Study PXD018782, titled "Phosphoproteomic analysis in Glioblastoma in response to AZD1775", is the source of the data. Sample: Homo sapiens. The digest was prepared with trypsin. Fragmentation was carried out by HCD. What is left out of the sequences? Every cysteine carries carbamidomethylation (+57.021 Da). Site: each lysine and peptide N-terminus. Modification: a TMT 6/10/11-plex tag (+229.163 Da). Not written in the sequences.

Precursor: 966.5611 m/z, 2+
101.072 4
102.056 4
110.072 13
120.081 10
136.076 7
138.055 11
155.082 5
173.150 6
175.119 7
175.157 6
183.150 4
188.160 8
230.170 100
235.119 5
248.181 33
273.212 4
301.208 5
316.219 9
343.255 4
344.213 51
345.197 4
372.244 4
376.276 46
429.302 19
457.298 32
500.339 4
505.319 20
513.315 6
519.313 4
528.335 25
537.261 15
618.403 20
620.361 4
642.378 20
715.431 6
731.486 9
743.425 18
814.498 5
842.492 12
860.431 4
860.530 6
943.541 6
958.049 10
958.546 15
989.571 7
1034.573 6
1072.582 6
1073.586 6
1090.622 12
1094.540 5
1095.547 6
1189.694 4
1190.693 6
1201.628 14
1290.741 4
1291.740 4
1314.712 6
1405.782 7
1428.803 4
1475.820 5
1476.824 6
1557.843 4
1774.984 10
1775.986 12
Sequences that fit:
1. NLANTVTEEILEK [0.99]
Molecular formula: C79[13C]8H148N18[15N]2O28; Calculated mass: 1931.0981 Da; Cleavages seen: 12 of 12; Neutral mass: 1931.108 Da; Order not fixed by the main ion series: none
Peaks accounted for:
- 230.170: cleaved tag
- 344.213: b1
- 376.276: y1
- 457.298: b2
- 528.335: b3
- 642.378: b4
- 618.403: y3
- 505.319: y2
- 429.302: a2
- 743.425: b5
- 958.546: precursor-17^2 isotope
- 1201.628: b9
- 842.492: b6
- 1090.622: y7
- 958.049: precursor-17^2
- 731.486: y4
- 316.219: a1
- 989.571: y6
- 860.530: y5
- 1314.712: b10
- 1476.824: y11 isotope
- 1073.586: y7-17
- 1190.693: y8 isotope
- 943.541: b7
- 1072.582: b8
- 715.431: a5
- 1475.820: y11
- 814.498: a6
- 1189.694: y8
- 1291.740: y9 isotope
- 1290.741: y9
- 102.056: immonium E
- 500.339: a3